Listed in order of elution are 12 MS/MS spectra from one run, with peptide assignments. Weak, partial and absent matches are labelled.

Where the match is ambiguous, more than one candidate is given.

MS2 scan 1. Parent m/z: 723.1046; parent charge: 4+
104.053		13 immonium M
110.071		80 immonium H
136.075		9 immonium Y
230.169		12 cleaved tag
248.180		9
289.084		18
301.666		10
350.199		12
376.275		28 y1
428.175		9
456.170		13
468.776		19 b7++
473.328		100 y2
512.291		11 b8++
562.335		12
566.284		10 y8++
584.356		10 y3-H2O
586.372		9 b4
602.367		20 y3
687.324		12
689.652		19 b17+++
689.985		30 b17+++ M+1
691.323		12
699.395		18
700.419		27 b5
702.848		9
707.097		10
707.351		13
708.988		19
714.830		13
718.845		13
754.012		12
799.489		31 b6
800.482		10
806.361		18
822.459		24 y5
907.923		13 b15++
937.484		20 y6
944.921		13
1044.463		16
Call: (tmt)-GTVVNVHSM(ox)QSENEGHDGYEPK(tmt) with an M+1 precursor
Probability: 99%

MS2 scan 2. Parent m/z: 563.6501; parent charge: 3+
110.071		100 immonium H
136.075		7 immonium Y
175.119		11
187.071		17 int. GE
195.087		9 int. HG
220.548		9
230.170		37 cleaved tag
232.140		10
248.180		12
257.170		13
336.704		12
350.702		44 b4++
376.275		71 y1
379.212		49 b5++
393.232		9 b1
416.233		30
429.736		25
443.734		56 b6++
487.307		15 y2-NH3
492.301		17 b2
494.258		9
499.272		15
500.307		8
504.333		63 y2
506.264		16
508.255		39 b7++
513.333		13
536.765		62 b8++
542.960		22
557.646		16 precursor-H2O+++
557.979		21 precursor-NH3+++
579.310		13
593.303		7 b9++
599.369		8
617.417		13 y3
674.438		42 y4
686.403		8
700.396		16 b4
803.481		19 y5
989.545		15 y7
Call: (tmt)-YVAHGEEGLQK(tmt)
Probability: 99%

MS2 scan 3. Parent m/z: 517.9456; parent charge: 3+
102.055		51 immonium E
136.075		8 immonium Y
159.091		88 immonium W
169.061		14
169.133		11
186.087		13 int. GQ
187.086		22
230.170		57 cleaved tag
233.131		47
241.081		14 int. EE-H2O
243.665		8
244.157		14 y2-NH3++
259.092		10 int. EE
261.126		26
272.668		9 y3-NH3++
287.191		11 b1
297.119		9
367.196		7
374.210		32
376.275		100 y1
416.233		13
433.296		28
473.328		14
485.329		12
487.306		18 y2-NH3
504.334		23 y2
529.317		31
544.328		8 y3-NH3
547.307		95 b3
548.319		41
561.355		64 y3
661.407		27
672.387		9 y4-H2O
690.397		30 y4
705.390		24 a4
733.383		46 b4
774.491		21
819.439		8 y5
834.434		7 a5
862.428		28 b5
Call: (tmt)-GPYWEEGQK(tmt)
Probability: 99%

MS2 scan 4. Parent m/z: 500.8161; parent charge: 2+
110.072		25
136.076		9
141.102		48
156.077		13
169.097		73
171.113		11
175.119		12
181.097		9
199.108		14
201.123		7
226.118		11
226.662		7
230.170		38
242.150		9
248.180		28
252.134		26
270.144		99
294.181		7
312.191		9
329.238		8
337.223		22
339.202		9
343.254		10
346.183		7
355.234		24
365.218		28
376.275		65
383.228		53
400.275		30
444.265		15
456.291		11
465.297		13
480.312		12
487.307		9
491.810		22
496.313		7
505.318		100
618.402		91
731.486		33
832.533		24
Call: not identified

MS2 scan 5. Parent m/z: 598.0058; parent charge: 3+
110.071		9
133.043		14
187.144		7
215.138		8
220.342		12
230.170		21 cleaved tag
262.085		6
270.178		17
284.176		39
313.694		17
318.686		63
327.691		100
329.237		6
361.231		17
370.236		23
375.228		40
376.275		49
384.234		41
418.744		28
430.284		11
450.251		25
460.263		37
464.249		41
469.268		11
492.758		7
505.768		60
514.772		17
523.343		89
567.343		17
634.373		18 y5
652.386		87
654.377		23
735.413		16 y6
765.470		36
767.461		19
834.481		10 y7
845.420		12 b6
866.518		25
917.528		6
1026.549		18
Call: AK(tmt)DEGDIVTAQLFR
Probability: 65%

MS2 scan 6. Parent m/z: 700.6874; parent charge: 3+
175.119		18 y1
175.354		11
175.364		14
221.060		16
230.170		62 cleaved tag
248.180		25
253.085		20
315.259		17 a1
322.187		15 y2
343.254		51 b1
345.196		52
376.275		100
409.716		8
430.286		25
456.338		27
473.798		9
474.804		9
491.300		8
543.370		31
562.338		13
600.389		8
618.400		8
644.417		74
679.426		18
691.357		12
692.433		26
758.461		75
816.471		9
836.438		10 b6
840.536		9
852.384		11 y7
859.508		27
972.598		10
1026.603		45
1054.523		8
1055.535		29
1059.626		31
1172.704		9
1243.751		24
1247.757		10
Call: (tmt)-IGSTTM(ox)LEGITEQGDFR
Probability: 60%

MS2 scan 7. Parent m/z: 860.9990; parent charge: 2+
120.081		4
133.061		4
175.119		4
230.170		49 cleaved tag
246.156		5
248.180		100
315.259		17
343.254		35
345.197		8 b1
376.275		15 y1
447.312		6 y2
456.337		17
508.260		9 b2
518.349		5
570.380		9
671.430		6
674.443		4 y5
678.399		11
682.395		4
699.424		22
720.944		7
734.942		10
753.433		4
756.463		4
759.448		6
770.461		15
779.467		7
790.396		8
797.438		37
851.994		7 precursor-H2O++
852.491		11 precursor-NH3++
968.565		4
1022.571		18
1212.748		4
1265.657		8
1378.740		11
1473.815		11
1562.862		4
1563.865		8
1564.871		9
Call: (tmt)-DYPN(deam)ITLAGVAK(tmt)
Probability: 35%
Other contenders: (tmt)-LARTAPERFQFR (10%); (tmt)-DYPNITLAGVAK(tmt) with an M+1 precursor (5%)

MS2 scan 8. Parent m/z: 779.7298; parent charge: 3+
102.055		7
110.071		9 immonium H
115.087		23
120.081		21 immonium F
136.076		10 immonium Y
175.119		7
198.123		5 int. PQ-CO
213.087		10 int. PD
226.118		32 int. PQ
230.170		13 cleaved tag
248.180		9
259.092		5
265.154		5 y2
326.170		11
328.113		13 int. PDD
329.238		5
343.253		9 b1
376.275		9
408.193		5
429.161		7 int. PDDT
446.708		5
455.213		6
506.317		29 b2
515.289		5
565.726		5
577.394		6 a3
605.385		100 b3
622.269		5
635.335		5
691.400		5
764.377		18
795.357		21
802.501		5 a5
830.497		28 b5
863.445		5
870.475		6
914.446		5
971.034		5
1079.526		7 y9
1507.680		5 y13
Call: (tmt)-LYVPQPDDTPDNHTHLVF
Probability: 90%

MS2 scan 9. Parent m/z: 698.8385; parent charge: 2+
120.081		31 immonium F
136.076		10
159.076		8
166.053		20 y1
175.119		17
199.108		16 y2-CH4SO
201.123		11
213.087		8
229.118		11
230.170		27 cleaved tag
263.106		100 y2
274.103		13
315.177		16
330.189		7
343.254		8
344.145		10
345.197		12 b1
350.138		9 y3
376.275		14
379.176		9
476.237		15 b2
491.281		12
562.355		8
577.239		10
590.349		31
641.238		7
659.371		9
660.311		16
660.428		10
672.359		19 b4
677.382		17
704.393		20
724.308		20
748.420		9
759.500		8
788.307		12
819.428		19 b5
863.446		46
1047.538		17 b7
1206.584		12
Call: (tmt)-DMPVFLDSPM(ox)
Probability: 99%

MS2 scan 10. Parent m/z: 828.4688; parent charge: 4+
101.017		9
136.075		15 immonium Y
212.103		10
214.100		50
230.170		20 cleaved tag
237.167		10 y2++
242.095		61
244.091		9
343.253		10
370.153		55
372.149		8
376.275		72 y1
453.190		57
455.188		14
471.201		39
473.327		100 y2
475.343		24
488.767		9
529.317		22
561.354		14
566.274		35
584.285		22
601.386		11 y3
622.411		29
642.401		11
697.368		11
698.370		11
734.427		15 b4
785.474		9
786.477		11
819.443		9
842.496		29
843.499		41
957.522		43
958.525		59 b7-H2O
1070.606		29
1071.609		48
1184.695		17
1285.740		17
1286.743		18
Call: (tmt)-EYLVGQGVDPMK(tmt)LTTVGYGELQPK(tmt) with an M+1 precursor
Probability: 60%

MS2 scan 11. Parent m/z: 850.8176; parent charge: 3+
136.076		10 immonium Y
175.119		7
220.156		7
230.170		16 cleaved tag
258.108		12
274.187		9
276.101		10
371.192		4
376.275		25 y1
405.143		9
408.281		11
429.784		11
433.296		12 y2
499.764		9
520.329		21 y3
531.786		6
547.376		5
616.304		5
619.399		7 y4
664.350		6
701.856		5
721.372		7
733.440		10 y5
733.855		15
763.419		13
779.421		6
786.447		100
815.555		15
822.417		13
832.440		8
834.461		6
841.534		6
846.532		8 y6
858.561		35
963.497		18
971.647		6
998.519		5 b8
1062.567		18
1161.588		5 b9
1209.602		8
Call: (tmt)-VNANANQGYSLGGLILNVSGK(tmt) with an M+3 precursor
Probability: 90%

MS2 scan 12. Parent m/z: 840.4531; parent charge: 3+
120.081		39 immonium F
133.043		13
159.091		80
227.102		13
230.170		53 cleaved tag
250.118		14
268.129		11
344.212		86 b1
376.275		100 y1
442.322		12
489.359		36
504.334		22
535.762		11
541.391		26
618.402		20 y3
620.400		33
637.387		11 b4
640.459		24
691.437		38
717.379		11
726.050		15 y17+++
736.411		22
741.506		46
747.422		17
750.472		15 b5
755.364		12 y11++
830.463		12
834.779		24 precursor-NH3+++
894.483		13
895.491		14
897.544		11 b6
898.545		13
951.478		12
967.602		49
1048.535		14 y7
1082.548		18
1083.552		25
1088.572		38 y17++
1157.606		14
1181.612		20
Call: (tmt)-NPPVIFIPNLDGEEDLEK(tmt) with a sodium ion in place of a proton (+21.982 Da); the site is not settled
Probability: 40%

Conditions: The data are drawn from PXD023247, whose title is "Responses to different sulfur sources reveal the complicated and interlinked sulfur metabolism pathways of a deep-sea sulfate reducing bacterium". Sample origin: Oceanidesulfovibrio marinus. Proteolysis was carried out with trypsin. Spectra were recorded on Q Exactive Plus using HCD fragmentation.